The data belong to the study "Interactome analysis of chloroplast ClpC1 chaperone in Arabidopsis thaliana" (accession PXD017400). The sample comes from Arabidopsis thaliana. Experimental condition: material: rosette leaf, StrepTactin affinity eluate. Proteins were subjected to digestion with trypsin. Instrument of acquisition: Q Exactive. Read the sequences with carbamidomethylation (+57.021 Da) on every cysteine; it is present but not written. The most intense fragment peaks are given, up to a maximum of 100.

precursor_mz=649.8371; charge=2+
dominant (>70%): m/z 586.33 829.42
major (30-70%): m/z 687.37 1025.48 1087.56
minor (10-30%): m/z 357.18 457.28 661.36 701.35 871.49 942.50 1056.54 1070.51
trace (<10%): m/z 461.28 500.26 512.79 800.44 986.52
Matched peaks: 586.33 is y(5)+; 701.35 is y(6)+; 829.42 is y(8)+; 942.50 is y(9)+; 1056.54 is y(10)+
Suggested sequence: LENLGADPSNIR
Estimated confidence: 0.90
Other possibilities: none close
PTMs: none
Mass error: -2.3 ppm
Share of listed intensity explained: 46%
Backbone bonds with an ion: 5 of 11
Termini: one end was not made by the enzyme
Residues the ladder does not order: L1-E2, G5-A6, P8-R12